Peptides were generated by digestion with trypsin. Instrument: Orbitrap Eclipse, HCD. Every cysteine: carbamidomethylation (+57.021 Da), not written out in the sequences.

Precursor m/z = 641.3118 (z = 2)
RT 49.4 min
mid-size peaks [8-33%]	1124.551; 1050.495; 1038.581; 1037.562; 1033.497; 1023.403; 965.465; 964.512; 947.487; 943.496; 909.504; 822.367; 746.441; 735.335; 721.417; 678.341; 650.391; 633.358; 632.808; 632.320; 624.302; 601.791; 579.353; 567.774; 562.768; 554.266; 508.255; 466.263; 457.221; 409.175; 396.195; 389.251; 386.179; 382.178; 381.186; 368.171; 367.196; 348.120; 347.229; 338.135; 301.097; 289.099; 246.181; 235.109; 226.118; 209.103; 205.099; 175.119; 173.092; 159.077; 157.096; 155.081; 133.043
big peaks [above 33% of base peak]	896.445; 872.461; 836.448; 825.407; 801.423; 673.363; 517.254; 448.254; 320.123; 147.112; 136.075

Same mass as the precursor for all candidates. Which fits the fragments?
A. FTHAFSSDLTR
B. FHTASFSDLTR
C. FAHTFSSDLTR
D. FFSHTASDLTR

Candidate A: FTHAFSSDLTR.

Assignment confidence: 99%
Peak identities: 175.119 -> y(1); 368.171 -> b(3)-H2O; 386.179 -> b(3); 389.251 -> y(3); 457.221 -> b(4); 508.255 -> y(9)-H2O 2+; 517.254 -> y(9) 2+; 554.266 -> b(10) 2+; 567.774 -> y(10) 2+; 632.320 -> parent-H2O 2+; 632.808 -> parent-NH3 2+; 678.341 -> y(6); 825.407 -> y(7); 896.445 -> y(8); 1033.497 -> y(9)
Further peaks fit a co-eluting peptide: ATAGAYIASQTVK (2+, m/z 640.84): 147.112 -> y(1); 173.092 -> b(2); 246.181 -> y(2); 347.229 -> y(3); 633.358 -> y(6); 746.441 -> y(7); 909.504 -> y(8); 1037.562 -> y(10)